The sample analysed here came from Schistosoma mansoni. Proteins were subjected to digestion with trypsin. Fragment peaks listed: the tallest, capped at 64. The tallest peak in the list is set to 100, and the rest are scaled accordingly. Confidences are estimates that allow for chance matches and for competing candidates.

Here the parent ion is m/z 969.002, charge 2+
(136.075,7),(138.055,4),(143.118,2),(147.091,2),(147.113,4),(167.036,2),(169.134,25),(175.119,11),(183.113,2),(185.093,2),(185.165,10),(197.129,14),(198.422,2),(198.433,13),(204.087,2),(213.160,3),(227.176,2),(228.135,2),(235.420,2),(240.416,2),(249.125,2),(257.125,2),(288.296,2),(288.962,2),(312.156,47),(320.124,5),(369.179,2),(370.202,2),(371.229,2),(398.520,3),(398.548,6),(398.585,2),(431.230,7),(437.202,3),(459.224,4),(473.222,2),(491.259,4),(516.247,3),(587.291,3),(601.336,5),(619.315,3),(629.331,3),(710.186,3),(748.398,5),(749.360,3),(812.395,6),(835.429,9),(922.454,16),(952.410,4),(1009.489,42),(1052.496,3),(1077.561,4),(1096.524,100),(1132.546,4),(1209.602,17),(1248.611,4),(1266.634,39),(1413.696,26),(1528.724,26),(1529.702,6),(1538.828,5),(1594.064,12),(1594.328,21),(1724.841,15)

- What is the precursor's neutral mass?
  The m/z less the proton mass (1.00728), all multiplied by 2, is 1935.989 Da.

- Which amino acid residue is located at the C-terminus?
  R, arginine.

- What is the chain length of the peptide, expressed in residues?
  It has 19 residues.

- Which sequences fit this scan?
  IVPVDFGLSSSSSGLTSQR (confidence 0.99)

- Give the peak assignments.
  1096.524 y11; 312.156 int PVD; 1009.489 y10; 1266.634 y13; 1413.696 y14; 1528.724 y15; 169.134 int VP-CO; 1209.602 y12; 922.454 y9; 1724.841 y17; 197.129 int VP; 175.119 y1; 185.165 a2; 835.429 y8; 748.398 y7; 320.124 int DFG; 1248.611 y13-H2O; 459.224 int PVDF; 491.259 y4; 516.247 int PVDFG; 629.331 int PVDFGL; 213.160 b2